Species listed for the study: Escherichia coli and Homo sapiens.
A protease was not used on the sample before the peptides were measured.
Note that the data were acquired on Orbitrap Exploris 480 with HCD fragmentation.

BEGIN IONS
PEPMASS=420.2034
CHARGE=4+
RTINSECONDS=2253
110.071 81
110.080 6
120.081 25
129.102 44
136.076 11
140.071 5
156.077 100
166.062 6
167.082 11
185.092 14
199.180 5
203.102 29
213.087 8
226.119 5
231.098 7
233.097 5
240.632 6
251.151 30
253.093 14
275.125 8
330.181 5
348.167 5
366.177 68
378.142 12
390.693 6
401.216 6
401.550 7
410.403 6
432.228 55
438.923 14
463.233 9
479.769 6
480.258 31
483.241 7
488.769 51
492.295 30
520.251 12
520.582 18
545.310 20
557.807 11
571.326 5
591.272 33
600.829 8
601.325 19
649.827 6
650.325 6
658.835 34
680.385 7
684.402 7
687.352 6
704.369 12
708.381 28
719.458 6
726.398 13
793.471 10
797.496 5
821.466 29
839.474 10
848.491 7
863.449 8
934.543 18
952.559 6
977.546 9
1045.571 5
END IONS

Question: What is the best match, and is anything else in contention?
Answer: TEMDSHEEKVFRAV - 0.99

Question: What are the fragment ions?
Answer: 110.07 -> Imm-H | 658.84 -> y11++ | 492.30 -> y4 | 203.10 -> a2 | 120.08 -> Imm-F | 601.33 -> y10++ | 557.81 -> y9++ | 977.55 -> y8 | 213.09 -> b2-H2O | 401.55 -> y10+++ iso1 | 231.10 -> b2 | 483.24 -> y12+++ | 848.49 -> y7 | 719.46 -> y6 | 650.33 -> y11-NH3++ | 649.83 -> y11-H2O++ | 401.22 -> y10+++